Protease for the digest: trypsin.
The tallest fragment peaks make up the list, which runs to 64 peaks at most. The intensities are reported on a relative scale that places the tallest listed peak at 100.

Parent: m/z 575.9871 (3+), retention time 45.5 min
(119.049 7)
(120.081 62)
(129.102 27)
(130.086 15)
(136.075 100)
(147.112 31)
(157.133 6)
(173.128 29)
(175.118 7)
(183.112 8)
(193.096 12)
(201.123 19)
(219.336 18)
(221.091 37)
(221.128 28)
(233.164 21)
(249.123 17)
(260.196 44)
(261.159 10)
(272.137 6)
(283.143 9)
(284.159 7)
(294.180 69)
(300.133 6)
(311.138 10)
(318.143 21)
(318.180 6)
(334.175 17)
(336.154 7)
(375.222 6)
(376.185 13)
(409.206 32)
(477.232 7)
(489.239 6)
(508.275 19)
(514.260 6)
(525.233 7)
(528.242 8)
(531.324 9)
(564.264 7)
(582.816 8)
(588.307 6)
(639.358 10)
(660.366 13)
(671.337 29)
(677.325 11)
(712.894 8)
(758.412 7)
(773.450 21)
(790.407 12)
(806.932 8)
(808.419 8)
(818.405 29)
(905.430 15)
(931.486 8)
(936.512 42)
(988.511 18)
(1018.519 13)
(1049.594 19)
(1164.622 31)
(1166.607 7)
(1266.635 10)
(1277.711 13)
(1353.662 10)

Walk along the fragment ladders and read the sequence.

The neutral mass of the precursor (m/z 575.9871, 3+) is 1724.939 Da.

y-ion series, C-terminus onward, starting at 19.018 (water plus a proton):
y1 147.112: +128.094 = K
y2 260.196: +113.084 = L/I
y3 375.222: +115.026 = D
y4 531.324: +156.102 = R
y5 660.366: +129.042 = E
y6 773.450: +113.084 = L/I
y7 936.512: +163.062 = Y
y8 1049.594: +113.082 = L/I
y9 1164.622: +115.028 = D
y10 1277.711: +113.089 = L/I
Last y -> MH+ (whole peptide): 448.24 = residues left unassigned

These singly charged ions give only part of the sequence: [gap 448.24]LDLYLERDLK. Each L may be isoleucine.

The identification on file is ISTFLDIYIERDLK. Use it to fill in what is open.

ISTF weighs 448.232, for the gap of 448.24.
Its calculated mass is 1724.935 Da, and the precursor gives 1724.939.

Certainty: near certain, 99%
Peak labels:
  147.112 y1+
  260.196 y2+
  375.222 y3+
  531.324 y4+
  660.366 y5+
  773.450 y6+
  936.512 y7+
  1049.594 y8+
  1164.622 y9+
  582.816 y9++
  1277.711 y10+
  639.358 y10++
  712.894 y11++
  806.932 y13++
  201.123 b2+
  129.102 y1-H2O+
  130.086 y1-NH3+
  183.112 b2-H2O+
  284.159 b3-H2O+
  173.128 a2+
  221.128 internal-TF-CO
  233.164 internal-FL-CO
  249.123 internal-TF
  261.159 internal-FL
  272.137 internal-RD
  318.143 internal-STF-H2O
  336.154 internal-STF
  376.185 internal-FLD
  477.232 internal-TFLD
  514.260 internal-IERD
  120.081 Imm-F
  136.075 Imm-Y
Further peaks fit a co-eluting peptide: YGLFYVDFK [z=2] - b2+ 221.091, y2+ 294.180, b3+ 334.175, y3+ 409.206, y4+ 508.275, y5+ 671.337, y6+ 818.405, y7+ 931.486, y8+ 988.511